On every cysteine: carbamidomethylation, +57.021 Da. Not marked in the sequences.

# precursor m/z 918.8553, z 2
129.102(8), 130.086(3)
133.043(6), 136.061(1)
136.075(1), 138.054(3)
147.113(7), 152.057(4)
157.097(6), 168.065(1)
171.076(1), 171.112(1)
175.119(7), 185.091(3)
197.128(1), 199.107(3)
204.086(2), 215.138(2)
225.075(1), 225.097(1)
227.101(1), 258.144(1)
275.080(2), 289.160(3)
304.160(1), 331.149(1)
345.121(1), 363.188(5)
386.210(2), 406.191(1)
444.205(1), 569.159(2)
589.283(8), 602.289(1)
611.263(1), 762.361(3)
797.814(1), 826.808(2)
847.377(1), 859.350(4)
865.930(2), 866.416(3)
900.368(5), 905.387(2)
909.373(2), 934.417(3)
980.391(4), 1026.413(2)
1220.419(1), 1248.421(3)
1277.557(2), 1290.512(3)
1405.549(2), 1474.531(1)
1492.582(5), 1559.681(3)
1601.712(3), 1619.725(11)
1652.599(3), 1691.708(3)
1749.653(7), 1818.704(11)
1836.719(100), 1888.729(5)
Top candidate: SPCSDTYCGPTPESEK and a sodium ion in place of a proton (+21.982 Da), position not fixed by the fragments
Chance of being right: 90%
Species: Mus musculus
Annotation: 147.11 is y1, 363.19 is y3, 611.26 is y5, 1026.41 is y9, 1290.51 is y11, 1405.55 is y12, 1492.58 is y13, 1652.60 is y14, 826.81 is y14++, 1749.65 is y15, 185.09 is b2, 345.12 is b3, 129.10 is y1-H2O, 130.09 is y1-NH3, 258.14 is y2-H2O, 157.10 is a2, 133.04 is imm C(cam), 136.08 is imm Y

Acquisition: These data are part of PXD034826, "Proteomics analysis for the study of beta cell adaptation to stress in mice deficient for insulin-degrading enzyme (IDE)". The specimen is from Mus musculus. Sample conditions: strain: NOD; material: pancreatic islets. Digestion of the proteins employed trypsin. Run on timsTOF. Multiply charged fragments may be listed at their singly charged m/z, since the data were charge-deconvoluted.